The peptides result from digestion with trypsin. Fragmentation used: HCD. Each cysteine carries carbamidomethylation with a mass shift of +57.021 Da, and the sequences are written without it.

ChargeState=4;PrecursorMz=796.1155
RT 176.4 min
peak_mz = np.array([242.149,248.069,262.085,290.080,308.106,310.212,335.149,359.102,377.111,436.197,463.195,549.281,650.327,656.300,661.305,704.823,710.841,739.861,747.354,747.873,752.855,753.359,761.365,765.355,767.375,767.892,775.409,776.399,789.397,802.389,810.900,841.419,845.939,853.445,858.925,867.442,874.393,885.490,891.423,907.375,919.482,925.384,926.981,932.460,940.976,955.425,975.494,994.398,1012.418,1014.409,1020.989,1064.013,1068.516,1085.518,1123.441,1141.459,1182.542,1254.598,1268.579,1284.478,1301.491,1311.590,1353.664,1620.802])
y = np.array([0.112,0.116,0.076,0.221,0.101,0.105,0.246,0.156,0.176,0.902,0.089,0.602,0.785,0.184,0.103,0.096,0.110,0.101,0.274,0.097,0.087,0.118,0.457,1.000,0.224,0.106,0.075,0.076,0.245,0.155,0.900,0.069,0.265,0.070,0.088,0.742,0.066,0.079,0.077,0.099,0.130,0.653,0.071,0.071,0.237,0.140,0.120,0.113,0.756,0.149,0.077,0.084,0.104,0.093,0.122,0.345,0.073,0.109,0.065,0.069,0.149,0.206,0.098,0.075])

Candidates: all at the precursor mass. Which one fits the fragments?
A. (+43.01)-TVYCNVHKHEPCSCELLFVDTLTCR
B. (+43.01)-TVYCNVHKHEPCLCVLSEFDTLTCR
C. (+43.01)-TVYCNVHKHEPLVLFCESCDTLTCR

C fits best.

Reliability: almost certain
Marked peaks: 765.355 [y6], 436.197 [y3], 810.900 [b13++], 650.327 [y5], 1012.418 [y8], 867.442 [b14++], 925.384 [y7], 549.281 [y4], 761.365 [b12++], 1141.459 [y9], 335.149 [y2], 940.976 [b15++], 290.080 [int(CE)], 1311.590 [b10], 656.300 [b10++], 377.111 [int(CES)], 359.102 [int(CES-H2O)], 802.389 [b13-NH3++], 1301.491 [y10], 1123.441 [y9-H2O], 753.359 [b12-NH3++ iso1], 248.069 [int(SC)], 994.398 [y8-H2O], 310.212 [int(PLV)], 308.106 [int(FC)], 907.375 [y7-H2O], 704.823 [b11++], 1085.518 [b17++], 463.195 [y7++], 858.925 [b14-NH3++], 752.855 [b12-NH3++], 1020.989 [b16++], 262.085 [int(TC)], 1620.802 [b13], 1182.542 [b9], 932.460 [b15-NH3++]